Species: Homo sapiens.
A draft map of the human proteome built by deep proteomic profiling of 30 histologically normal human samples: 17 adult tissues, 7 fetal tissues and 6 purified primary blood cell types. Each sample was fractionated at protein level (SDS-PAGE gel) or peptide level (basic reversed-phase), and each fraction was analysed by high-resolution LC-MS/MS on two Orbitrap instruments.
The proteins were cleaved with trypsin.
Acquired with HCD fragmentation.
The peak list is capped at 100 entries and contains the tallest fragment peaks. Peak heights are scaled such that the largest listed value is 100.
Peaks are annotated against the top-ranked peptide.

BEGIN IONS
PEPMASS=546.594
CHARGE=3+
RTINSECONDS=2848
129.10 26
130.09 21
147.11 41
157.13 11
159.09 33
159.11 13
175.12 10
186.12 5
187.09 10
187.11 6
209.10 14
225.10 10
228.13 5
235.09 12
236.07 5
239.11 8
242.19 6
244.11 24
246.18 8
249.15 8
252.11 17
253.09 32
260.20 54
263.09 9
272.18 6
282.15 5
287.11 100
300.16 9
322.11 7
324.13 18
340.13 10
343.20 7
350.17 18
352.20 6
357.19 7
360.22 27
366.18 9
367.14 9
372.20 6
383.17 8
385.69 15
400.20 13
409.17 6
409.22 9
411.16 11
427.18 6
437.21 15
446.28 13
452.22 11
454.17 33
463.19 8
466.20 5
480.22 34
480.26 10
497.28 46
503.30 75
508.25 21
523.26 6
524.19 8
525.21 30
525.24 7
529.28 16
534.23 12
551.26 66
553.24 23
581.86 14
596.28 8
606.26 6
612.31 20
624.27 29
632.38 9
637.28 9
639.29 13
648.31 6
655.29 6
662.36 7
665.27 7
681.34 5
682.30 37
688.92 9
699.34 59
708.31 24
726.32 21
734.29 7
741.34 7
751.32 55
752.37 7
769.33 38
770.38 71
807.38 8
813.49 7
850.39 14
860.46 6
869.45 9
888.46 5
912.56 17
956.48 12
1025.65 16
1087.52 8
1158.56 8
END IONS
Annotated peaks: y1 = 147.11, y2 = 246.18, y3 = 360.22, y4 = 497.28, y4^2 = 249.15, y5 = 612.31, y6 = 699.34, y6^2 = 350.17, y7 = 770.38, y7^2 = 385.69, y8 = 869.45, y9 = 956.48, y10 = 1087.52, y11 = 1158.56, y12^2 = 648.31, b2 = 228.13, b4 = 480.22, b5 = 551.26, b6 = 682.30, b7 = 769.33, y1-H2O = 129.10, y1-NH3 = 130.09, y3-NH3 = 343.20, y4-NH3 = 480.26, y6-H2O = 681.34, y7-H2O = 752.37, b7-H2O = 751.32, b8-H2O = 850.39, a4 = 452.22, a5 = 523.26, a7 = 741.34, SDH-H2O internal = 322.11, DHA internal = 324.13, SDH internal = 340.13, LDH internal = 366.18, DHN internal = 367.14, ASDH internal = 411.16, HAMS internal = 427.18, LDHA internal = 437.21, SDHN internal = 454.17, DHNV internal = 466.20
Hits:
1. [Carbamyl]-ALDHAMSVASDHNVK (0.99)
Modifications: carbamylation on the N-terminus
Formula: C67H108N22O24S
Theoretical neutral mass: 1636.7628 Da
Intensity explained: 48%
Protein: PAX3- and PAX7-binding protein 1 (PAXBP1, Q9Y5B6)
Residues: 894-908
Precursor neutral mass: 1636.760 Da
Order not fixed by the main ion series: A1-L2